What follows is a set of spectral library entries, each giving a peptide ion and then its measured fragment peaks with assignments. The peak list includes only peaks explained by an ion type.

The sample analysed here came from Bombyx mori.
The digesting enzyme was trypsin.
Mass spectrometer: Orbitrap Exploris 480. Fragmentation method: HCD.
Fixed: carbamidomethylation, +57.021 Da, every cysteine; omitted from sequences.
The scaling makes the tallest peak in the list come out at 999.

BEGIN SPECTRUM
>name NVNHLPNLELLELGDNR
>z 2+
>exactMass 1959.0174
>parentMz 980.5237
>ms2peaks
175.120 [80] (y1)
186.125 [57] (a2)
214.120 [71] (b2)
223.157 [54] (internal HL-CO)
224.116 [50] (internal NH-CO)
251.152 [75] (internal HL)
252.111 [110] (internal NH)
289.164 [228] (y2)
328.164 [50] (b3)
365.196 [77] (internal NHL)
437.229 [183] (a4)
448.197 [59] (b4-NH3)
461.212 [32] (y4)
465.224 [402] (b4)
550.314 [185] (a5)
561.281 [60] (b5-NH3)
574.300 [58] (y5)
578.309 [305] (b5)
703.342 [39] (y6)
929.512 [54] (y8)
972.009 [46] (prec-NH3^2)
1058.555 [48] (y9)
1144.615 [49] (b10)
1285.695 [41] (y11)
1365.715 [53] (y12-NH3)
1382.740 [999] (y12)
1495.822 [134] (y13)
1632.883 [33] (y14)
END SPECTRUM
P(correct): 0.99

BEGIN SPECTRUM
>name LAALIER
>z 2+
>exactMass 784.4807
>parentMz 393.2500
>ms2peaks
84.045 [24] (immonium E-H2O)
86.097 [999] (immonium L/I)
102.056 [25] (immonium E)
112.087 [20] (immonium R-NH3)
157.135 [323] (a2)
158.093 [36] (y1-NH3)
175.120 [220] (y1)
185.130 [247] (b2)
215.141 [28] (internal IE-CO)
243.136 [19] (internal IE)
256.167 [71] (b3)
287.137 [46] (y2-NH3)
304.163 [39] (y2)
400.222 [24] (y3-NH3)
417.249 [80] (y3)
530.335 [56] (y4)
601.370 [135] (y5)
672.410 [76] (y6)
END SPECTRUM
P(correct): 0.90
Could also be: LAAILER (0.05)

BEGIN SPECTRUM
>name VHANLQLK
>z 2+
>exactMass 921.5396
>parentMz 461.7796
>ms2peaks
101.072 [169] (immonium Q)
110.072 [999] (immonium H)
129.103 [851] (y1-H2O)
130.087 [406] (y1-NH3)
147.114 [569] (y1)
158.094 [65] (internal AN-CO)
181.110 [71] (internal HA-CO)
186.089 [169] (internal AN)
200.141 [130] (internal NL-CO)
209.105 [176] (internal HA)
209.141 [263] (a2)
228.136 [54] (internal NL)
237.136 [654] (b2)
242.152 [105] (internal LQ)
260.199 [217] (y2)
299.173 [150] (internal ANL)
308.173 [115] (b3)
356.194 [75] (internal NLQ)
371.233 [97] (y3-NH3)
388.258 [66] (y3)
412.246 [606] (y7^2)
422.217 [107] (b4)
427.234 [120] (internal ANLQ)
436.234 [124] (internal HANL)
453.264 [74] (prec-NH3^2)
501.345 [66] (y4)
615.386 [122] (y5)
663.368 [80] (b6)
686.425 [588] (y6)
823.489 [55] (y7)
END SPECTRUM
P(correct): 0.99

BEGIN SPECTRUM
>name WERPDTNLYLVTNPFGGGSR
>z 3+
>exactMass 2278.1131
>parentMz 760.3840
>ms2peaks
159.092 [267] (immonium W)
175.120 [409] (y1)
201.125 [168] (internal VT)
216.099 [100] (internal TN)
217.137 [177] (internal PF-CO)
228.135 [77] (internal NL)
245.133 [121] (internal PF)
249.161 [100] (internal LY-CO)
277.155 [81] (internal LY)
339.173 [191] (y7^2)
391.200 [96] (internal NLY)
433.218 [231] (y5)
450.205 [140] (b7^2)
506.749 [245] (b8^2)
580.286 [161] (y6)
588.281 [139] (b9^2)
677.341 [999] (y7)
684.319 [88] (b5)
791.386 [414] (y8)
892.433 [715] (y9)
899.405 [374] (b7)
974.483 [76] (y10-NH3)
984.490 [155] (a8)
991.503 [379] (y10)
1012.493 [547] (b8)
1104.589 [232] (y11)
1147.566 [106] (a9)
1175.556 [545] (b9)
1260.643 [134] (a10)
1288.645 [269] (b10)
1387.704 [75] (b11)
END SPECTRUM
P(correct): 0.99

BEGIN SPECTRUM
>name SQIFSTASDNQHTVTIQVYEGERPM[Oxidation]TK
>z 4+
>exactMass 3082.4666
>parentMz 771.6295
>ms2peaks
215.141 [31] (internal TI)
216.099 [999] (b2)
235.109 [45] (internal FS)
329.185 [186] (b3)
492.254 [33] (y4)
563.767 [46] (y9^2)
648.354 [28] (y5)
834.421 [115] (y7)
870.087 [29] (y23^3)
884.458 [28] (y15^2)
899.466 [39] (y8-CH4SO)
952.985 [32] (y16^2)
963.464 [97] (y8)
1062.527 [88] (y9-CH4SO)
1126.528 [181] (y9)
1161.598 [44] (y10-CH4SO)
1175.079 [39] (y20^2)
1225.599 [78] (y10)
1304.634 [41] (y23^2)
1353.654 [52] (y11)
END SPECTRUM
P(correct): 0.99